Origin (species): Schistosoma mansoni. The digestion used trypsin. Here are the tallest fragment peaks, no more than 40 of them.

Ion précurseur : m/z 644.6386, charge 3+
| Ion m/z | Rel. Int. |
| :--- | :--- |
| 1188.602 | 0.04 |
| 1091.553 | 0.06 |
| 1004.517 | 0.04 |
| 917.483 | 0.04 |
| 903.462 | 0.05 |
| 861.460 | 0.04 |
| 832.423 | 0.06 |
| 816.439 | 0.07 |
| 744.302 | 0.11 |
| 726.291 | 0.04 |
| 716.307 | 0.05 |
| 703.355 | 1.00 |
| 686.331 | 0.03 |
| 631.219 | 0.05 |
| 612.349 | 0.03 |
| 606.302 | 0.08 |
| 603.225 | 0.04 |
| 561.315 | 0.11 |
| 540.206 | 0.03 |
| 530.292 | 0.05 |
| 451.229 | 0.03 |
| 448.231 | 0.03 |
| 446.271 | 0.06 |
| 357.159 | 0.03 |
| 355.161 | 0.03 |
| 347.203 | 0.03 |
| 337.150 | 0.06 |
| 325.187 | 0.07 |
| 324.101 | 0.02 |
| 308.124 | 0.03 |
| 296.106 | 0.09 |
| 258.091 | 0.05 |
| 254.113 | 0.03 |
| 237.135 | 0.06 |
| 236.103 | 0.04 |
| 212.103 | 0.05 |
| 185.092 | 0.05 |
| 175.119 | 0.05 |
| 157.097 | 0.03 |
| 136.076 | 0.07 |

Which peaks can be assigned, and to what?
m/z 175.119: y1 +R
m/z 347.203: y3 +AT
m/z 446.271: y4 +V
m/z 606.302: y5 +C(cam)
m/z 703.355: y6 +P
m/z 816.439: y7 +L
m/z 917.483: y8 +T
m/z 1004.517: y9 +S
m/z 1091.553: y10 +S
m/z 1188.602: y11 +P
m/z 324.101: b2 +C(cam)Y
m/z 631.219: b5 +SGY
m/z 744.302: b6 +L
m/z 686.331: y6-NH3
m/z 726.291: b6-H2O
m/z 296.106: a2
m/z 603.225: a5
m/z 716.307: a6
m/z 157.097: int. PS-CO
m/z 185.092: int. PS
m/z 258.091: int. PC(cam)
m/z 308.124: int. YSG
m/z 357.159: int. PC(cam)V
m/z 136.076: immonium Y

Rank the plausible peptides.
1) C(cam)YSGYLPSSTLPC(cam)VATR 0.99

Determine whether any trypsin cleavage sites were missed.
No.